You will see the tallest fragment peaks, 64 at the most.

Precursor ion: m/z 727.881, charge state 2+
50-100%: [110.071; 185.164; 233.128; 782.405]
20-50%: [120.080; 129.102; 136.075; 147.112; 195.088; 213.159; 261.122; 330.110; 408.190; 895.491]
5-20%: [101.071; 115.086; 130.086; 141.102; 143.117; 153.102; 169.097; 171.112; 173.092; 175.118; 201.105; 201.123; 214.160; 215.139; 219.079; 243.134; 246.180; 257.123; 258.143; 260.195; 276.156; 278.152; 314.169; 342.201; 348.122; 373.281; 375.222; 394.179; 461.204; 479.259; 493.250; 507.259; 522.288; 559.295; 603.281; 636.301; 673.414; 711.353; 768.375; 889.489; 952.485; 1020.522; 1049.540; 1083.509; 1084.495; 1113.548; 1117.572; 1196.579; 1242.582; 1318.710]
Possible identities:
1. VLEAM[Oxidation]LPYFVEK [firm, 99%]
Modified residues: oxidation on M5
Molecular formula: C69H107N13O19S
Monoisotopic mass: 1453.7527 Da
Intensity explained: 53%
Backbone bonds with an ion: 8 of 11
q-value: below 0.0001
Protein match: Cysteine desulfurase IscS (iscS, A0A0K2GIC1)
Residues: 19-30
Taxon: Nitrospira moscoviensis
Residues the ladder does not order: V1-L2, A4-M5, P7-Y8
Fragment annotation:
m/z 185.164: a2
m/z 782.405: y6
m/z 213.159: b2
m/z 147.112: y1
m/z 330.110: int EAM[Oxidation]-H2O
m/z 129.102: y1-H2O
m/z 408.190: int PYF
m/z 120.080: imm(F)
m/z 136.075: imm(Y)
m/z 895.491: y7
m/z 130.086: y1-NH3
m/z 258.143: y2-H2O
m/z 276.156: y2
m/z 375.222: y3
m/z 507.259: int PYFV
m/z 348.122: int EAM[Oxidation]
m/z 636.301: int PYFVE
m/z 522.288: y4
m/z 342.201: b3
m/z 461.204: int LEAM[Oxidation]
m/z 1113.548: y9
m/z 314.169: int LEA
Probably co-isolated: HGAQVFAGLSDLLK, charge 2, m/z 728.40; its peaks: b2 195.088, y2 260.195, y3 373.281, b4 394.179, b5 493.250, b7 711.353, b8 768.375

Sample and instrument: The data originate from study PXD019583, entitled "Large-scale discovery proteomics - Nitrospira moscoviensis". The material is from Nitrospira moscoviensis. Conditions of this sample: run type: fraction series; strain: M-1; genome: NZ_CP011801.1; material: cells; medium: NOB mineral salts medium with nitrite; setting: membrane bioreactor, steady state; extract: soluble protein fraction, high pH reversed-phase fractionated; fraction: high pH fraction 6. The protein sample was treated with trypsin for digestion. The instrument in this experiment was Q Exactive.